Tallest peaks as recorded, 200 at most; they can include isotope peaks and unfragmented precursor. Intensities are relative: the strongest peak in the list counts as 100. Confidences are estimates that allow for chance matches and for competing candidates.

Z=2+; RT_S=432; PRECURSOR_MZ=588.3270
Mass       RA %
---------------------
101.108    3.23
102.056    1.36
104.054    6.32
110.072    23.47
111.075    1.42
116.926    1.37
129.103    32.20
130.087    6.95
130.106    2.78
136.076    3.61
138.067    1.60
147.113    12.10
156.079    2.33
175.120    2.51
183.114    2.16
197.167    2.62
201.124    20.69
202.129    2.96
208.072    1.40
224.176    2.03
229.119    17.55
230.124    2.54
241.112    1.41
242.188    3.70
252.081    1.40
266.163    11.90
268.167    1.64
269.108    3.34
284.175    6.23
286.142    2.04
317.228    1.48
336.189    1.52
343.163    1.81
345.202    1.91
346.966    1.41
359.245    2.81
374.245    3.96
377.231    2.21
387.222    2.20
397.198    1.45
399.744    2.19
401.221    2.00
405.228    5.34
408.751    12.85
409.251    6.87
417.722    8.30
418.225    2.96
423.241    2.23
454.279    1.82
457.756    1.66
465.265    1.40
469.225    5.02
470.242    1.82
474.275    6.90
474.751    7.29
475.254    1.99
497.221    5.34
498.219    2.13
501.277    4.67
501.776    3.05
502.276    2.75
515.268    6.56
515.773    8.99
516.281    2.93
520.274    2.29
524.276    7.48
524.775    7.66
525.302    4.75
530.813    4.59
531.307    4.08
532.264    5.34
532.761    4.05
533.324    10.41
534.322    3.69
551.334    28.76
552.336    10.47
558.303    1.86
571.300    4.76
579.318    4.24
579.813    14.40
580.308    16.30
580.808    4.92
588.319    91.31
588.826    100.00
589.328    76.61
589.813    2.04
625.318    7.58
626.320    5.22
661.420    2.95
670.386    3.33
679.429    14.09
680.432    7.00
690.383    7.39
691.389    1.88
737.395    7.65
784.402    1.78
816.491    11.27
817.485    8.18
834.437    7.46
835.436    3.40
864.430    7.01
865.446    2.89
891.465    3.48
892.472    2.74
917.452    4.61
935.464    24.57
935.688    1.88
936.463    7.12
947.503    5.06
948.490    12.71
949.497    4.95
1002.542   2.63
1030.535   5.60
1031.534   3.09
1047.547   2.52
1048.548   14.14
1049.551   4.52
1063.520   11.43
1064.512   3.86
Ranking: {"DLMHKPGLHK": "99%"}
Monoisotopic mass: 1174.6281 Da
Intensity explained: 33%
Protein: Permease family (DEACI_1607, A0A8S0WN22)
Taxon: Acididesulfobacillus acetoxydans
Measured neutral mass: 1174.639 Da
Fragment annotation: 147.113 (y1 +K), 284.175 (y2 +H), 454.279 (y4 +GL), 551.334 (y5 +P), 679.429 (y6 +K), 816.491 (y7 +H), 408.751 (y7++), 474.275 (y8++ +M), 530.813 (y9++ +L), 229.119 (b2 +DL), 497.221 (b4 +MH), 625.318 (b5 +K), 515.268 (b9++), 129.103 (y1-H2O), 130.087 (y1-NH3), 266.163 (y2-H2O), 201.124 (a2), 469.225 (a4), 579.318 (precursor-H2O++), 579.813 (precursor-NH3++), 268.167 (int(PGL)), 405.228 (int(PGLH)), 101.108 (immonium K), 104.054 (immonium M), 110.072 (immonium H), 111.075 (immonium H M+1), 130.106 (y1-H2O M+1), 202.129 (a2 M+1), 230.124 (b2 M+1), 409.251 (y7++ M+1), 552.336 (y5 M+1), 626.320 (b5 M+1), 680.432 (y6 M+1)

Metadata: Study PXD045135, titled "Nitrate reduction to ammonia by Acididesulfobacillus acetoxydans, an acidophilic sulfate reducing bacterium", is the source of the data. Sample organism: Acididesulfobacillus acetoxydans. Experimental condition: strain: DSM 29876; material: cells; medium: anoxic basal medium with glycerol and yeast extract; time: mid-exponential phase; treatment: nitrate as electron acceptor (20 mM nitrate). Enzyme used for proteolysis: trypsin. Recorded with HCD fragmentation (instrument: Orbitrap Exploris 480).